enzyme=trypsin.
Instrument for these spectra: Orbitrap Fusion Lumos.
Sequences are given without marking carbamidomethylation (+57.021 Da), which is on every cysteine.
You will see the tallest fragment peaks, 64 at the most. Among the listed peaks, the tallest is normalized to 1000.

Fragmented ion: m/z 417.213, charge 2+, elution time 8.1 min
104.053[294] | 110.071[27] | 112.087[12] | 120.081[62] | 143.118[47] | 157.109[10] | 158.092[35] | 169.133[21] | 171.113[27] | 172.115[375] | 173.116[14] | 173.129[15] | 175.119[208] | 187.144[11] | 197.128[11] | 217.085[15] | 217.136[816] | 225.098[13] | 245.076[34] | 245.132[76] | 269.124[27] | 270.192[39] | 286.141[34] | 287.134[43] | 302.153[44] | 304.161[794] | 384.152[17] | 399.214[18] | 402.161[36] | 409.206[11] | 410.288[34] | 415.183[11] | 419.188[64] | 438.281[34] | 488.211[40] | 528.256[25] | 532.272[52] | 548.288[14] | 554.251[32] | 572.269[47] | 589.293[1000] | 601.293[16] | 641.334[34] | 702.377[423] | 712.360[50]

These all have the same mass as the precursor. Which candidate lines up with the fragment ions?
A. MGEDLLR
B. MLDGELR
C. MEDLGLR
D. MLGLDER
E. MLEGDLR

MLGLDER, choice D. Counting the matched b and y ions gives 2 for A, 4 for B, 2 for C, 8 for D and 4 for E.

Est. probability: 0.99
Peaks accounted for:
y1 175.119
y2 304.161
y3 419.188
y4 532.272
y5 589.293
y6 702.377
b2 245.132
b3 302.153
y1-H2O 157.109
y1-NH3 158.092
y2-NH3 287.134
y3-NH3 402.161
y5-NH3 572.269
a2 217.136
internal-LG-CO 143.118
internal-LG 171.113
internal-DE 245.076
internal-GLD 286.141
internal-GLDE 415.183
imm. M 104.053
imm. R-NH3 112.087